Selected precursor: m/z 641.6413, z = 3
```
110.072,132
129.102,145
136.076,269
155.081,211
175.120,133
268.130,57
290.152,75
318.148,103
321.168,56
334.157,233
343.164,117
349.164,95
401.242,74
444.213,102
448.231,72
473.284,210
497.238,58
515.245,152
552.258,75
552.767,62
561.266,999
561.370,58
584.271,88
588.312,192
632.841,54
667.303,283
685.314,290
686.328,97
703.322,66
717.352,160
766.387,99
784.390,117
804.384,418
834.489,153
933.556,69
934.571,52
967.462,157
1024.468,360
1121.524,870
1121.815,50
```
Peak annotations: imm Y = 136.076; PG internal = 155.081; y1 = 175.120; b3-18 = 268.130; PGY internal = 318.148; b5 = 444.213; y5 = 473.284; b6-18 = 497.238; b6 = 515.245; y11-18^2+ = 552.258; y11^2+ = 561.266; b7-18 = 584.271; y6 = 588.312; b8-18 = 685.314; b8 = 703.322; y7 = 717.352; b9-18 = 784.390; y8 = 804.384; y9 = 967.462; y10 = 1024.468; y11 = 1121.524
Ranking:
- PSTSAASTVPGYSEDGGALR (prob. 0.99)
Modifications: none; Calculated mass: 1921.9017 Da; Precursor mass error: +0.2 ppm; Explained intensity: 72%; Bonds covered: 11 of 19; From protein: WD repeat domain phosphoinositide-interacting protein 1 (Wipi1, Q8R3E3); Position in protein: 388-407; Organism: Mus musculus; Order taken from the database: P1-A5, S7-T8, G16-L19

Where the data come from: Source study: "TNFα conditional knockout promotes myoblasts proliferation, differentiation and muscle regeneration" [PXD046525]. The origin of the sample is Mus musculus. Conditions of this sample: material: primary myoblasts; genotype: floxed control (Tnf flox); time: 2 days differentiation; extract: cytoplasmic protein fraction. Protease used: trypsin. Instrument = Orbitrap Exploris 480; fragmentation = HCD.